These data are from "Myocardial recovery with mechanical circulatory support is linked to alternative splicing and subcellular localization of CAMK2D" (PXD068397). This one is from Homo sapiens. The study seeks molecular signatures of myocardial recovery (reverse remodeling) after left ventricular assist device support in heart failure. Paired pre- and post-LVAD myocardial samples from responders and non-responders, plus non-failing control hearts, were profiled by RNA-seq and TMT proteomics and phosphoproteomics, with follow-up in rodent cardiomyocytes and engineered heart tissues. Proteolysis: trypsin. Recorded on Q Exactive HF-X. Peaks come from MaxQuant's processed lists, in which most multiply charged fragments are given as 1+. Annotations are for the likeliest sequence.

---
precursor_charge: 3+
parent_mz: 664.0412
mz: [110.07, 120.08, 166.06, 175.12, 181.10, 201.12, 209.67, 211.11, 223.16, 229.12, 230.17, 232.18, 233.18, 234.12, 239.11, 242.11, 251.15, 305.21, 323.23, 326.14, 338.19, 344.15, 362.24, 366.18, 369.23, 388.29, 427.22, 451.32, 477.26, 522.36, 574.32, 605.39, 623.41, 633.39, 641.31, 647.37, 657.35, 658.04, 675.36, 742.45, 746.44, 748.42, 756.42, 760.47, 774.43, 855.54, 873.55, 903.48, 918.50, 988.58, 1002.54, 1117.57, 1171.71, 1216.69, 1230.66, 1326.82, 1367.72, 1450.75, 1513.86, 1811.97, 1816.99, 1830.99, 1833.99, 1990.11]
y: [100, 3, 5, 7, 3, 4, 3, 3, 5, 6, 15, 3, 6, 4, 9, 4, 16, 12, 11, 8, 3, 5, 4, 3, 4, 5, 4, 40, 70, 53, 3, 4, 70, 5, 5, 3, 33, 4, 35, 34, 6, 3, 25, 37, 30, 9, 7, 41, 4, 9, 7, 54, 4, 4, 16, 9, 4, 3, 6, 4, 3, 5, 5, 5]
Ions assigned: 451.32 -> y1 +K(tmtpro); 522.36 -> y2 +A; 623.41 -> y3 +T; 760.47 -> y4 +H; 873.55 -> y5 +L; 988.58 -> y6 +D; 1216.69 -> y8 +EV; 1513.86 -> y11 +PTV; 362.24 -> b1 +(tmtpro)-G; 477.26 -> b2 +N(deam); 574.32 -> b3 +P; 675.36 -> b4 +T; 774.43 -> b5 +V; 903.48 -> b6 +E; 1002.54 -> b7 +V; 1117.57 -> b8 +D; 1230.66 -> b9 +L; 1367.72 -> b10 +H; 605.39 -> y3-H2O; 742.45 -> y4-H2O; 855.54 -> y5-H2O; 748.42 -> y11-H2O^2; 657.35 -> b4-H2O; 756.42 -> b5-H2O; 1450.75 -> b11-H2O; 647.37 -> a4; 746.44 -> a5; 658.04 -> precursor-H2O^3; 1990.11 -> precursor; 201.12 -> int(TV); 211.11 -> int(VE-H2O); 223.16 -> int(LH-CO); 229.12 -> int(VE); 239.11 -> int(HT); 251.15 -> int(LH); 326.14 -> int(EVD-H2O); 344.15 -> int(EVD); 366.18 -> int(DLH); 427.22 -> int(PTVE); 641.31 -> int(PTVEVD); 110.07 -> Imm-H; 305.21 -> cleaved tag
Peptide call: (tmtpro)-GN(deam)PTVEVDLHTAK(tmtpro)
Posterior probability: 99%
Not ruled out: none in contention
PTMs: a TMTpro tag on the N-terminus, deamidation on N2 and a TMTpro tag on K13
Theoretical neutral mass: 1989.1028 Da
Explained intensity: 87%
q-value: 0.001
Protein match: Beta-enolase (ENO3, P13929)
Protein's organism: Homo sapiens
Precursor neutral mass: 1989.102 Da
Order not fixed by the main ion series: none